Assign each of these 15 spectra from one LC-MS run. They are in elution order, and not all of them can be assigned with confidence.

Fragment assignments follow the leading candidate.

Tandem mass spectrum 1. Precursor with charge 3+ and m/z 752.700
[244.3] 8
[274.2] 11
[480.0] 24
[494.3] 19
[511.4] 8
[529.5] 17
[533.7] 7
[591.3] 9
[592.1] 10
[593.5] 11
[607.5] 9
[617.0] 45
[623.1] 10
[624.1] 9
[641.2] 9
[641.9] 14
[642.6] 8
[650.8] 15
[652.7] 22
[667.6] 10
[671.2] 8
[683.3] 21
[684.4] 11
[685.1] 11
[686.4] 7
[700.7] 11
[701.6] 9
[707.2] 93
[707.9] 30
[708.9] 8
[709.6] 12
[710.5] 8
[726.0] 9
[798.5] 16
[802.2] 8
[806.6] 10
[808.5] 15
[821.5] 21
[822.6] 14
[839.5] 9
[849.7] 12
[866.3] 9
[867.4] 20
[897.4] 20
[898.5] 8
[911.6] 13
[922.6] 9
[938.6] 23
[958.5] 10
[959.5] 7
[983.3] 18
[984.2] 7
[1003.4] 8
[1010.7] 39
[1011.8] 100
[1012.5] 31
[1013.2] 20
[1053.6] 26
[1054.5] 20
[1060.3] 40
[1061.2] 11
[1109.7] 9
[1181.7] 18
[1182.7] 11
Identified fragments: 494.3 y4+ | 867.4 y8+ | 938.6 y9+ +A | 1053.6 y10+ +D | 1181.7 y11+ +K | 591.3 y11++ | 641.2 y12++ +V | 709.6 y13++ +H | 808.5 y15++ +VV | 866.3 y16++ +D | 983.3 y18++ +SF | 1011.8 y19++ +G | 1060.3 y20++ +P | 707.2 y20+++ | 839.5 b8+ | 274.2 b3-H2O+ | 821.5 b8-H2O+ | 958.5 b9-H2O+ | 529.5 b10-H2O++ | 593.5 b11-H2O++ | 686.4 b13-H2O++ | 822.6 b8-H2O+ M+1 | 959.5 b9-H2O+ M+1 | 1054.5 y10+ M+1 | 1182.7 y11+ M+1
Likeliest peptide: HPGSFDVVHVKDAN(+0.98)GNSFATR (0.80) / HPGSFDVVHVKDANGN(+0.98)SFATR (0.15)
Localization is not certain.
Observed mass: 2255.078 Da

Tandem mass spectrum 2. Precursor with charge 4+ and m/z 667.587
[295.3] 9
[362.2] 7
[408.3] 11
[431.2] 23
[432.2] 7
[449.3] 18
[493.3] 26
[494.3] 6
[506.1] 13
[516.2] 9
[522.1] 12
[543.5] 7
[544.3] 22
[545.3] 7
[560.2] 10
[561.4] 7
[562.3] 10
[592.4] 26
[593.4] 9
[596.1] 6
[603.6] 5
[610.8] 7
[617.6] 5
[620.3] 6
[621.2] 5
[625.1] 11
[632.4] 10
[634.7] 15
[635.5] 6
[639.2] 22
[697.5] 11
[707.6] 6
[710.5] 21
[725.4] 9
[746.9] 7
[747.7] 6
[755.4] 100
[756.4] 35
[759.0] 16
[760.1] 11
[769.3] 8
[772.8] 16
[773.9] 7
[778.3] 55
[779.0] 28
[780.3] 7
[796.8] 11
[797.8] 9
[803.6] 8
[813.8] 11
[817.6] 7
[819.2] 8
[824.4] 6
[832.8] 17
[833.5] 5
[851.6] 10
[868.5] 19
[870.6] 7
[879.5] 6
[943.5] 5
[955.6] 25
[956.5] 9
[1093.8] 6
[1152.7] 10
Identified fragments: 560.2 y5+ | 697.5 y6+ +H | 943.5 y8+ +FV | 506.1 y13+++ | 778.3 y20+++ | 832.8 y21+++ +Y | 851.6 y22+++ +G | 1152.7 b10+ | 755.4 b13++ +TKE | 813.8 b14++ +D | 746.9 b13-H2O++ | 522.1 b5-H2O+ or y9++
Likeliest peptide: N(+0.98)GYGFINRNDTKEDVFVHQTAIK (0.65) / NGYGFINRN(+0.98)DTKEDVFVHQTAIK (0.15) / NGYGFIN(+0.98)RNDTKEDVFVHQTAIK (0.10)
Localization is not certain.
Observed mass: 2666.319 Da

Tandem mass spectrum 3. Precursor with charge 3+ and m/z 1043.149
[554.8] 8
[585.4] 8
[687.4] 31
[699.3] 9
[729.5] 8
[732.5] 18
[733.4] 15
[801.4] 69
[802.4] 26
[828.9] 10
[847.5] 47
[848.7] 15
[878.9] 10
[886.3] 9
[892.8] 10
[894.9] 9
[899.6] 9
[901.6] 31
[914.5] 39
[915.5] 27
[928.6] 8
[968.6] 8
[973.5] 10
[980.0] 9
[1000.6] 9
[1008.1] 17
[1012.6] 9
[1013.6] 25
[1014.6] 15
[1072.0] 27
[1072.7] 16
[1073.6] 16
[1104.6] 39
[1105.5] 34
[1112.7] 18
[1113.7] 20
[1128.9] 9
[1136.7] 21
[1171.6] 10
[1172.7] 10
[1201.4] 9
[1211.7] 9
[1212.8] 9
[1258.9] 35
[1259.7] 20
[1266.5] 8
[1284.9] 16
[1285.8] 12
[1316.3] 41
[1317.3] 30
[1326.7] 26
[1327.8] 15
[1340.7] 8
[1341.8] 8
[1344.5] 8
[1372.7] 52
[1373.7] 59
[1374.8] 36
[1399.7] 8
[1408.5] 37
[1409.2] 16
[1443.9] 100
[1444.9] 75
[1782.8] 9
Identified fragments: 732.5 y8+ | 847.5 y9+ +D | 1104.6 y12+ +GSL | 1373.7 y15+ +PGN(+0.98) | 687.4 y15++ | 901.6 y19++ | 1008.1 y21++ +GR | 1072.0 y23++ +AG | 1136.7 y24++ +E | 1201.4 y25++ +E | 801.4 y25+++ | 1258.9 y26++ +D | 1316.3 y27++ +D | 1372.7 y28++ +L | 1408.5 y29++ +A | 1443.9 y30++ +A | 1113.7 b11+ | 1326.7 b13+ +GR | 1012.6 b20++ | 1259.7 y14-NH3+ | 968.6 b9-NH3+ | 848.7 y9+ M+1 | 1105.5 y12+ M+1 | 1327.8 b13+ M+1 | 1374.8 y15+ M+1
Likeliest peptide: LQAALDDEEAGGRPAMEPGN(+0.98)GSLDLGGDSAGR (0.40)
Observed mass: 3126.425 Da

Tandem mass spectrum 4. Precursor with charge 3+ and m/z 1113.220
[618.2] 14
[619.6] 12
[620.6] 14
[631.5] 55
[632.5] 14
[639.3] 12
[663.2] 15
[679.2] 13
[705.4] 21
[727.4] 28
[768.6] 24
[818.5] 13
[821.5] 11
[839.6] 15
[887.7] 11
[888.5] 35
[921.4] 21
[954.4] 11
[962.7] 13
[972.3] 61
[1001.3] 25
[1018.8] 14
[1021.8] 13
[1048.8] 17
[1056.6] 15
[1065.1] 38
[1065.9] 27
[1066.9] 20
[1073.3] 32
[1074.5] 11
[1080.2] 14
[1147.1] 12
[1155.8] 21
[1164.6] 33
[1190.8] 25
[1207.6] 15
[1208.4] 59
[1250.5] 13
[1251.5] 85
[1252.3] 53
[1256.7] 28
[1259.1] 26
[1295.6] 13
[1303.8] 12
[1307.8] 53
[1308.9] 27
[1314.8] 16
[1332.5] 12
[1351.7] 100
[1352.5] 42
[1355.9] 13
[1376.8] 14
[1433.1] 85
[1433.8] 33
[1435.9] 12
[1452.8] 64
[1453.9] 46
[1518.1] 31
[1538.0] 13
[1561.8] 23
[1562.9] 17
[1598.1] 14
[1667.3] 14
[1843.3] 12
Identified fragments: 631.5 y6+ | 768.6 y7+ +H | 839.6 y8+ +A | 1256.7 y12+ | 1452.8 y14+ +PV | 921.4 y18++ | 972.3 y19++ +T | 1021.8 y20++ +V | 1065.1 y21++ +S | 1207.6 y24++ +SVV | 1251.5 y25++ +S | 1307.8 y26++ +L | 1351.7 y27++ +S | 1433.1 y28++ +Y | 1518.1 y30++ +GL | 1295.6 b13+ | 821.5 y8-H2O+ | 705.4 b7-H2O+ | 818.5 b8-H2O+ | 1190.8 b12-H2O+ | 1376.8 b14-H2O+ | 1155.8 y11+ or y23-NH3++ | 632.5 y6+ M+1 | 1453.9 y14+ M+1
Likeliest peptide: QSSGLYSLSSVVSVTSSSQPVTCNVAHPATNTK via the M+1 peak (0.75) / QSSGLYSLSSVVSVTSSSQPVTCN[+0.9840]VAHPATNTK (0.05) / QSSGLYSLSSVVSVTSSSQ[+0.9840]PVTCNVAHPATNTK (0.05)
Observed mass: 3336.638 Da (M+1 peak)

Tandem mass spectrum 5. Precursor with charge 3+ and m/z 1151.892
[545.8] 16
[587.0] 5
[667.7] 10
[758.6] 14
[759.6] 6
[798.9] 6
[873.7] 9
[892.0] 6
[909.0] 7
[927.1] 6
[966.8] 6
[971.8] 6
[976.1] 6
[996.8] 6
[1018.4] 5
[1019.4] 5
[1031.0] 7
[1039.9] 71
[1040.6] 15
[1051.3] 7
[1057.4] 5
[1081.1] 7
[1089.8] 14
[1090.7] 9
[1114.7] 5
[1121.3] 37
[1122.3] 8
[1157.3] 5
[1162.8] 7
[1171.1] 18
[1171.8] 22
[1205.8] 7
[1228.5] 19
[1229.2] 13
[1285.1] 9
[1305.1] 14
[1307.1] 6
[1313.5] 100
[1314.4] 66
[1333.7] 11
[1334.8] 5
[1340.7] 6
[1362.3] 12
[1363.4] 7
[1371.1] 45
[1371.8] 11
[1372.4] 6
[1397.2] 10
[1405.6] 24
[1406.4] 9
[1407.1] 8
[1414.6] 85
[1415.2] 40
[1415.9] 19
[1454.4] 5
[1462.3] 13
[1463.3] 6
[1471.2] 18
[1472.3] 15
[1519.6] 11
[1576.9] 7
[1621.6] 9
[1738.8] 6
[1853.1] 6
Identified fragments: 545.8 y9++ | 667.7 y11++ +ED | 798.9 y13++ +FD | 1039.9 y17++ | 1121.3 y18++ +Y | 1171.1 y19++ +V | 1228.5 y20++ +D | 1285.1 y21++ +I | 1313.5 y22++ +G | 1371.1 y23++ +N | 1414.6 y24++ +S | 1471.2 y25++ +L | 1031.0 y17-H2O++ | 1305.1 y22-NH3++ or y22-H2O++ | 1405.6 y24-NH3++ or y24-H2O++
Likeliest peptide: ITADLLSNGIDVYPQKEFDEDSEDRLVN(+0.98)EK (0.60) / ITADLLSNGIDVYPQ(+0.98)KEFDEDSEDRLVNEK (0.10)
Localization is not certain.
Observed mass: 3452.654 Da

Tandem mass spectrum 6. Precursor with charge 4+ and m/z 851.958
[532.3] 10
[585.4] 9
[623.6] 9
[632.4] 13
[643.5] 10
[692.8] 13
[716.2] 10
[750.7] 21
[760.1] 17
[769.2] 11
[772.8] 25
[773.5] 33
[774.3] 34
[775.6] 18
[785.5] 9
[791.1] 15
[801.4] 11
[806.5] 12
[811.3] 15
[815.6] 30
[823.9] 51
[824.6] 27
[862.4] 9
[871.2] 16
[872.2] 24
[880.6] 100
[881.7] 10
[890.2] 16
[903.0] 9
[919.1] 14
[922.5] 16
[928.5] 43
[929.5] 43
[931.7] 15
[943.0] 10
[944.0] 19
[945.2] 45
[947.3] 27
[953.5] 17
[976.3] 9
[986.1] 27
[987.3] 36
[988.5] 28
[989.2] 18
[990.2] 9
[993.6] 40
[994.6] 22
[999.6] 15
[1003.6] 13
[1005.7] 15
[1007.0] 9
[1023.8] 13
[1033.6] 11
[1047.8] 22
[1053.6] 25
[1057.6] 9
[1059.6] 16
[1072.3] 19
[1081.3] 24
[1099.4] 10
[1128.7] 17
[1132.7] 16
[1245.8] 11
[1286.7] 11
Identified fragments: 1059.6 y19++ | 801.4 b7+ | 772.8 b15++ or y13++
Likeliest peptide: EQTLCILANIADGTTAKDLIMTNDDILQKIK via the M+2 peak (0.25)
Observed mass: 3403.803 Da (M+2 peak)

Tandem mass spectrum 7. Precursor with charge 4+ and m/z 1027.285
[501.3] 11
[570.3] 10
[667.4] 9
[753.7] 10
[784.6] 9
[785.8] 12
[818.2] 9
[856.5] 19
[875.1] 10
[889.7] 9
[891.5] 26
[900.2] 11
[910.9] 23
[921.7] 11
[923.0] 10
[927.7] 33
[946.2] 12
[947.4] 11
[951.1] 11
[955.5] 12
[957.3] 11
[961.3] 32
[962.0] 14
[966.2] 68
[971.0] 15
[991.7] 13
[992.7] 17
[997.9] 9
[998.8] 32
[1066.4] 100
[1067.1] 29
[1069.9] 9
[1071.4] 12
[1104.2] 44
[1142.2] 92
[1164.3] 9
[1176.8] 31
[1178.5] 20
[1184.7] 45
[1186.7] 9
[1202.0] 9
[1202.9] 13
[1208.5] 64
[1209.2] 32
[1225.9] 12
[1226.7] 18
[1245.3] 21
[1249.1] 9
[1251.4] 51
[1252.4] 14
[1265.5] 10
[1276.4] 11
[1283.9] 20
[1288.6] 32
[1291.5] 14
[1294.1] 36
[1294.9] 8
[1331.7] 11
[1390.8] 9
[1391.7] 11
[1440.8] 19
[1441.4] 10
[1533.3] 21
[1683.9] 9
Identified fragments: 501.3 y4+ | 891.5 y8+ | 1283.9 y24++ | 856.5 y24+++ | 961.3 y27+++ +TNV | 998.8 y28+++ +L | 1184.7 y33+++ | 1251.4 y35+++ +EA | 1294.1 y36+++ +Q | 1331.7 y37+++ +L | 1209.2 b23-H2O++ | 1066.4 y30+++ or b30-H2O+++ | 1440.8 b13+ or y27++
Likeliest peptide: ILQEAQNLMALTNVDTPLKGGLNTPLHESDFSGVTPQR via the M+1 peak (0.65) / ILQEAQNLMALTNVDTPLKGGLN(+0.98)TPLHESDFSGVTPQR (0.15)
Observed mass: 4105.111 Da (M+1 peak)

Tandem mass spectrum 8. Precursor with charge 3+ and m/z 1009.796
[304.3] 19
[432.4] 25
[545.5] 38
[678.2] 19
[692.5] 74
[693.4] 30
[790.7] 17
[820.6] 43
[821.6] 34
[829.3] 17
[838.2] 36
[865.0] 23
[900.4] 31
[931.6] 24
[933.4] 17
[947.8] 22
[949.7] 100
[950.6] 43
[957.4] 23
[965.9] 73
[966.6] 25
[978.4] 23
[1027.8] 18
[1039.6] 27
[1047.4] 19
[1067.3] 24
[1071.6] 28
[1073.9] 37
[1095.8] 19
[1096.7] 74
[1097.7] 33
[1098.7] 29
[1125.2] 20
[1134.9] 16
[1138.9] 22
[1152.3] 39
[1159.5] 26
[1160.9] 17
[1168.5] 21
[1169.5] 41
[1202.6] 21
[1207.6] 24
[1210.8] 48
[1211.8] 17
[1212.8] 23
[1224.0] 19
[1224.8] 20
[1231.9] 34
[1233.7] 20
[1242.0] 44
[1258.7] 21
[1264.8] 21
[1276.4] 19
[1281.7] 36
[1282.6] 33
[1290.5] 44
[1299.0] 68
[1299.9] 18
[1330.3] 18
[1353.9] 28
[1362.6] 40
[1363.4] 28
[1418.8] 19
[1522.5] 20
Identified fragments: 304.3 y2+ +ER | 432.4 y3+ +Q | 545.5 y4+ +L | 692.5 y5+ +F | 820.6 y6+ +Q | 949.7 y7+ +E | 1096.7 y8+ +F | 1210.8 y9+ +N | 1281.7 y10+ +A | 1224.0 y21++ | 1258.7 b11+ | 838.2 b15++ | 965.9 b18++ +AAN | 1039.6 b19++ +F | 1168.5 b21++ +EQ | 1242.0 b22++ +F | 1362.6 b24++ +LQ | 931.6 y7-H2O+ | 1264.8 y10-NH3+ | 693.4 y5+ M+1 | 950.6 y7+ M+1 | 1097.7 y8+ M+1 | 1211.8 y9+ M+1 | 1282.6 y10+ M+1
Likeliest peptide: FTLDCTHPVEDGIMDAANFEQFLQER via the M+1 peak (0.40) / FTLDCTHPVEDGIMDAANFEQ[+0.9840]FLQER (0.20) / FTLDCTHPVEDGIMDAAN[+0.9840]FEQFLQER (0.15)
Observed mass: 3026.366 Da (M+1 peak)

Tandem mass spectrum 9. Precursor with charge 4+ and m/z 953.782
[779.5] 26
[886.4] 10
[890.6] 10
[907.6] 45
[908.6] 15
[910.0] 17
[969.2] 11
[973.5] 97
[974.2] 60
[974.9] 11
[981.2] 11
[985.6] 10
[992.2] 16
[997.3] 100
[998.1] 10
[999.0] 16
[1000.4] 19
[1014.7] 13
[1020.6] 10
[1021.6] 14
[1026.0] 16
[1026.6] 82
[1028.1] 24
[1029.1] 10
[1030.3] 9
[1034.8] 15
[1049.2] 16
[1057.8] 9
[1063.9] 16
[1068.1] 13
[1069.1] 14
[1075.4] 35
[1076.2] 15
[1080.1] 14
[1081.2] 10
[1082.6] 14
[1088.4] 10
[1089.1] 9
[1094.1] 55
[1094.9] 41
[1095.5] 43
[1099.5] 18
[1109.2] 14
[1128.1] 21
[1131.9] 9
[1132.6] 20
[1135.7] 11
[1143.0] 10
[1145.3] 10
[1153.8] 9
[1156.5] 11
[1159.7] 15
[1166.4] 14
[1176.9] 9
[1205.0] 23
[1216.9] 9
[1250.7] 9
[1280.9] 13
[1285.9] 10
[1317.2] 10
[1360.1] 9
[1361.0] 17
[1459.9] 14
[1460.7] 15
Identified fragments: -
Likeliest peptide: unidentified
Observed mass: 3811.099 Da

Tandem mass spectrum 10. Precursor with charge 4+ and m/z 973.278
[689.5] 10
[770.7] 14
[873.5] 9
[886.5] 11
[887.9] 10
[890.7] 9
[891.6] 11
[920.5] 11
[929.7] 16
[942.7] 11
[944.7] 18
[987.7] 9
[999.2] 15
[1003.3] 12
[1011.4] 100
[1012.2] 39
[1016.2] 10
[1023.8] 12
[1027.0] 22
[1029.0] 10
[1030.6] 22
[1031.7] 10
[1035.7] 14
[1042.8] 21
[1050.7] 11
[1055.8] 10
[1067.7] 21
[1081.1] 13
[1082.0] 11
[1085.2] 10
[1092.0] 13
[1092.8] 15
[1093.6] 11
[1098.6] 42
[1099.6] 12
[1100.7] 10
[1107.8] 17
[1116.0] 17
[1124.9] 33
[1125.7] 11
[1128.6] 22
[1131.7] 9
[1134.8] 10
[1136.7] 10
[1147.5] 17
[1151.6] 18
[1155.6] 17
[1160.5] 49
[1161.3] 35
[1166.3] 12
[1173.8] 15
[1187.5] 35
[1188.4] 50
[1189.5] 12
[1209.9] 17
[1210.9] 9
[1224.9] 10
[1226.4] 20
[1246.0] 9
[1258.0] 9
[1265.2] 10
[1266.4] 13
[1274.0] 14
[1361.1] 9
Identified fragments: 987.7 y9+ | 1011.4 y18++ | 1067.7 y19++ +L | 1124.9 y20++ +N | 1160.5 y21++ +A | 1209.9 y22++ +V | 1274.0 y23++ +Q | 1098.6 y31+++ | 1187.5 y34+++ +PGL | 1155.6 b12+
Likeliest peptide: LTDPGLSSLSALSTQVANLPNTVQHMLLSDALTPQKK via the M+1 peak (0.85)
Explained intensity: 30%
From protein: Transcription factor 20 (TCF20, Q9UGU0)
Location: 448-484
Protein's organism: Homo sapiens
Observed mass: 3889.083 Da (M+1 peak)

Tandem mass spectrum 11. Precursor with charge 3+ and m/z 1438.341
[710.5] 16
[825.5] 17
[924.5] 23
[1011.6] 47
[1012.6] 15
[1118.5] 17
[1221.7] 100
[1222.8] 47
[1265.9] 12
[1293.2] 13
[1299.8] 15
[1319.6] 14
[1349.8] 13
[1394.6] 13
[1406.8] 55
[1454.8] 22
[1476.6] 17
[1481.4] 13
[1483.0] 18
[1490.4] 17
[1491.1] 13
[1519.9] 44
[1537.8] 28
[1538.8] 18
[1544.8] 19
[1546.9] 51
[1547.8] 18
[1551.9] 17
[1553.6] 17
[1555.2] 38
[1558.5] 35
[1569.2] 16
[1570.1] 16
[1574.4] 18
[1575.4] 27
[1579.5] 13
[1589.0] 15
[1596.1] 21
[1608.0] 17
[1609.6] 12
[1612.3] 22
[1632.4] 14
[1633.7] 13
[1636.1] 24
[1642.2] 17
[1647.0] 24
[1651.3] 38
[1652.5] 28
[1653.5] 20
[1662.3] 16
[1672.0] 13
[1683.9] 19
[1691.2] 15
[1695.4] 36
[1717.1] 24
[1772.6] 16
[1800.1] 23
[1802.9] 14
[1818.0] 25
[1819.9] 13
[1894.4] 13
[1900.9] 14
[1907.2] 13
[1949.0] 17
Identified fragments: 710.5 y5+ | 825.5 y6+ +D | 924.5 y7+ +V | 1011.6 y8+ +S | 1221.7 y10+ +PI | 1349.8 y11+ +Q | 1406.8 y12+ +G | 1537.8 y13+ +M | 1118.5 y20++ | 1319.6 y24++ | 1818.0 b16+ | 1949.0 b17+ +M | 1483.0 b27++ | 1546.9 b28++ +Q | 1695.4 b31++ +PIS | 1265.9 b23-H2O++ | 1012.6 y8+ M+1 | 1222.8 y10+ M+1 | 1538.8 y13+ M+1
Likeliest peptide: GYTLVEYETYKEAQAAMEGLN[+0.9840]GQDLMGQPISVDWCFVR (0.80) / GYTLVEYETYKEAQAAMEGLNGQ[+0.9840]DLMGQPISVDWCFVR (0.05)
Localization is not certain.
From protein: RNA-binding protein 8A (RBM8A, Q9Y5S9)
Location: 115-152
Protein's organism: Homo sapiens
Observed mass: 4312.001 Da

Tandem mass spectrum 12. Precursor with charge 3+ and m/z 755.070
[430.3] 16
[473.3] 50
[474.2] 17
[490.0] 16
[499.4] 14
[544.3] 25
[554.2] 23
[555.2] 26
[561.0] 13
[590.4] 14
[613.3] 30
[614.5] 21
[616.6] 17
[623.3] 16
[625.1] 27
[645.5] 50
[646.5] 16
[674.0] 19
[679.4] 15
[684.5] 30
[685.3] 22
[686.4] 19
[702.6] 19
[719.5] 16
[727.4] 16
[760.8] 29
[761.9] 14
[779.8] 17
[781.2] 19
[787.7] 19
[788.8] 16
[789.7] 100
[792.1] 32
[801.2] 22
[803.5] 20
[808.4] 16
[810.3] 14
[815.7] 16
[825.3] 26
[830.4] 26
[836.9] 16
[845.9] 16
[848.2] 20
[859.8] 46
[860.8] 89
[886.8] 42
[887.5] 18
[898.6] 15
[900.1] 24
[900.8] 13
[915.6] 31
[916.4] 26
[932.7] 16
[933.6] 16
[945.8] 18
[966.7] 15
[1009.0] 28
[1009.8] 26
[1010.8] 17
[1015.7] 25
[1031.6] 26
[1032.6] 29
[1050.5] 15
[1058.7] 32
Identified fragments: 473.3 y4+ | 544.3 y5+ +A | 645.5 y6+ +T | 1015.7 y9+ +QEL | 616.6 y11++ +LC | 836.9 y15++ | 590.4 b5+ | 803.5 b7+ +NV | 1031.6 b9+ +EV | 859.8 b15++ | 1009.0 b18++ +ANI | 1058.7 b19++ +V | 886.8 b16-H2O++ | 474.2 y4+ M+1 | 646.5 y6+ M+1
Likeliest peptide: SQVQFNVEVLCQELTANIVK via the M+1 peak (0.85)
From protein: GRAM domain-containing protein 2B (GRAMD2B, Q96HH9)
Location: 397-416
Protein's organism: Homo sapiens
Observed mass: 2262.188 Da (M+1 peak)

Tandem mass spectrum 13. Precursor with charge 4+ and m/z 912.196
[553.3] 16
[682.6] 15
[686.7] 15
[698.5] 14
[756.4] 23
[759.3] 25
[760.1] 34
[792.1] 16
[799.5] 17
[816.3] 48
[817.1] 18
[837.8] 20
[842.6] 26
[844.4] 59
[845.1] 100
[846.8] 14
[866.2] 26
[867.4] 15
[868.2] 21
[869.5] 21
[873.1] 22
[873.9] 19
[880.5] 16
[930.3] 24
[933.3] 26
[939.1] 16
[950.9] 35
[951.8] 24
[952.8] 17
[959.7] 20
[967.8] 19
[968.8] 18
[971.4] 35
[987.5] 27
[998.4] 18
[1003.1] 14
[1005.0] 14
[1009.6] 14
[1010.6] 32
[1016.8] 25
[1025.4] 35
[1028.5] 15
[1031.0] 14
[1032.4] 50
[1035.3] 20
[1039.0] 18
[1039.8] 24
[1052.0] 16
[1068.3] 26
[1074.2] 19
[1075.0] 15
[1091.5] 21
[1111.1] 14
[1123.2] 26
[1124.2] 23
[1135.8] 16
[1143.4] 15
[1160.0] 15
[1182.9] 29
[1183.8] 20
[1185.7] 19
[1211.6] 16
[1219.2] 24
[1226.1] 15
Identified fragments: 760.1 y13++ | 845.1 y15++ +GL | 950.9 y17++ +LV | 1032.4 y18++ +Y | 1068.3 y19++ +A
Likeliest peptide: FQSSAVM[+15.9949]ALQEACEAYLVGLFEDTN[+0.9840]LCAIHAKR (0.15) / FQSSAVM[+15.9949]ALQ[+0.9840]EACEAYLVGLFEDTNLCAIHAKR (0.10) / FQSSAVM[+15.9949]ALQEACEAYLVGLFEDTNLCAIHAKR via the M+1 peak (0.10) / FQ[+0.9840]SSAVM[+15.9949]ALQEACEAYLVGLFEDTNLCAIHAKR (0.05)
Observed mass: 3644.755 Da

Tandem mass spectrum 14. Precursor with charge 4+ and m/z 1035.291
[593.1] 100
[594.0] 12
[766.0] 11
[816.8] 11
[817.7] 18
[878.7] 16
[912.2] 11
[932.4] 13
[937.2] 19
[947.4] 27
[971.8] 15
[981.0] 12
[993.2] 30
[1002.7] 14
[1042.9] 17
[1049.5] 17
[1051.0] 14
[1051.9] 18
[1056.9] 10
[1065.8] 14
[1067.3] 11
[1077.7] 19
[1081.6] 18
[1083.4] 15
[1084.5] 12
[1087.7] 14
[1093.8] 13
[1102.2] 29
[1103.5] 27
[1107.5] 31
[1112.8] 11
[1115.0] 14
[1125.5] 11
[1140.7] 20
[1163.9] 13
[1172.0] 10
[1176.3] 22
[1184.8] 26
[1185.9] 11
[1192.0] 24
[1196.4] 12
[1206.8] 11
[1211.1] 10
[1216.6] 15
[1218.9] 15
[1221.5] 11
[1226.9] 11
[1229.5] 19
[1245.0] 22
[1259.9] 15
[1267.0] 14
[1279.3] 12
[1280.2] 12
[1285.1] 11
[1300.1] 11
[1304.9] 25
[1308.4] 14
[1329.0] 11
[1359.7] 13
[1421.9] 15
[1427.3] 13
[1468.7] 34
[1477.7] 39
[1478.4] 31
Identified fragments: 1077.7 y19++ | 993.2 b20++ | 1192.0 b23++ +FLH | 1304.9 b25++ +PE | 1477.7 b28++ +PFT | 1468.7 b28-H2O++ or b28-NH3++
Likeliest peptide: AQLLGEGFADESLDLVAAALFLHPEPFTPPSSPQ(+0.98)VGFLR (0.15) / AQLLGEGFADESLDLVAAALFLHPEPFTPPSSPQVGFLR via the M+1 peak (0.10) / AQ(+0.98)LLGEGFADESLDLVAAALFLHPEPFTPPSSPQVGFLR (0.10)
Observed mass: 4137.135 Da

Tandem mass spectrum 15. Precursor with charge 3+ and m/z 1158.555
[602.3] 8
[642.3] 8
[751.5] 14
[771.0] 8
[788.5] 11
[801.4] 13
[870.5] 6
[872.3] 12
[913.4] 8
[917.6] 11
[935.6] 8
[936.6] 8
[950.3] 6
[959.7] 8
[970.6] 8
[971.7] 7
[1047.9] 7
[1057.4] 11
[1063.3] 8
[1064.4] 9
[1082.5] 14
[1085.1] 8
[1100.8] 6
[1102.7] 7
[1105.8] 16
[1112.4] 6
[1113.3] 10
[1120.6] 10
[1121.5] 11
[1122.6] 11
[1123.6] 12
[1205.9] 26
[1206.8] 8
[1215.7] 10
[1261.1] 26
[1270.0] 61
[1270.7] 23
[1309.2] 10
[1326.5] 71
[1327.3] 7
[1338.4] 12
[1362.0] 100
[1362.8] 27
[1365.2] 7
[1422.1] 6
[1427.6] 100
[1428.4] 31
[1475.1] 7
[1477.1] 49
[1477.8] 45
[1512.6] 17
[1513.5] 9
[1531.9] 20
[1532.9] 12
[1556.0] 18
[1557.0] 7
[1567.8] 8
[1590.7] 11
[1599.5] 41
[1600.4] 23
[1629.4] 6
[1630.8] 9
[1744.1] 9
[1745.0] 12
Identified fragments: 642.3 y6+ | 870.5 y8+ +N[+0.9840]L | 1215.7 y11+ +EDT | 1745.0 y16+ | 1270.0 y23++ | 1326.5 y24++ +L | 1362.0 y25++ +A | 1427.6 y26++ +M | 1477.1 y27++ +V | 1599.5 y30++ +SSA | 751.5 b7+ | 935.6 b9+ +AL | 602.3 b6-H2O+ | 917.6 b9-H2O+ | 1047.9 b20-H2O++
Likeliest peptide: FQSSAVMALQEACEAYLVGLFEDTN[+0.9840]LCAIHAK (0.45) / FQSSAVMALQ[+0.9840]EACEAYLVGLFEDTNLCAIHAK (0.35)
Localization is not certain.
From protein: Histone H3.1 (H3C1, P68431)
Location: 85-116
Protein's organism: Homo sapiens
Observed mass: 3472.643 Da

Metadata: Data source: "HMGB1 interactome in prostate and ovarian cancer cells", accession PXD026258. The sample derives from Homo sapiens. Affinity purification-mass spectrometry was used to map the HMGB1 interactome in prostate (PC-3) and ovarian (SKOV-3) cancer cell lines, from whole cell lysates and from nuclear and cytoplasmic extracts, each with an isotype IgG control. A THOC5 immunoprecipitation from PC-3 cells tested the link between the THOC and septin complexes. Experimental condition: material: cancer cells. The sample was digested using trypsin. Tandem mass spectra were obtained on LTQ Orbitrap Velos by means of CID fragmentation. Fragment masses are of low resolution, good to about 0.5 m/z.